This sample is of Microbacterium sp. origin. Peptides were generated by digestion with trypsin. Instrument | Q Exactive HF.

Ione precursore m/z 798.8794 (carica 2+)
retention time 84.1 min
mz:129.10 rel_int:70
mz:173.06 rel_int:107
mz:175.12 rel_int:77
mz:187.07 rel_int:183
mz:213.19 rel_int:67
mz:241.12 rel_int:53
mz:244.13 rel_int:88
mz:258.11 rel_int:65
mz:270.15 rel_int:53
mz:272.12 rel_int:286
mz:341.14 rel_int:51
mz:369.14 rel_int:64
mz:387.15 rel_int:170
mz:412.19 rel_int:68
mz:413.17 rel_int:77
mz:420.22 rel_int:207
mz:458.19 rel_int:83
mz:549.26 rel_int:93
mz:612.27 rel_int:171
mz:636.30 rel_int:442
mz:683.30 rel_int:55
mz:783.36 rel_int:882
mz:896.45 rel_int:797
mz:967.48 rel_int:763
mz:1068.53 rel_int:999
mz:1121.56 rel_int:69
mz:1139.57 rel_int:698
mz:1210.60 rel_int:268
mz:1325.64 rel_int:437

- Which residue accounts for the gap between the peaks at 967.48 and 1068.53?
  With a residue mass of 101.05, threonine (T) matches the gap of 101.05.

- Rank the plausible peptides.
  DGVDAATALFSESTGR
Estimated probability: 99%

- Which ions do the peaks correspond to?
  1068.53 (y10) | 783.36 (y7) | 896.45 (y8) | 967.48 (y9) | 1139.57 (y11) | 636.30 (y6) | 1325.64 (y13) | 272.12 (b3) | 1210.60 (y12) | 420.22 (y4) | 187.07 (internal-DA) | 612.27 (b7-18) | 387.15 (b4) | 173.06 (b2) | 549.26 (y5) | 244.13 (a3) | 458.19 (b5) | 175.12 (y1) | 1121.56 (y11-18) | 258.11 (internal-DAA) | 369.14 (b4-18) | 683.30 (b8-18)

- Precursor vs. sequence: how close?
  The m/z calculates to 798.8786, so the error is +1.0 ppm.

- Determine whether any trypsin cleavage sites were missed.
  Count: 0.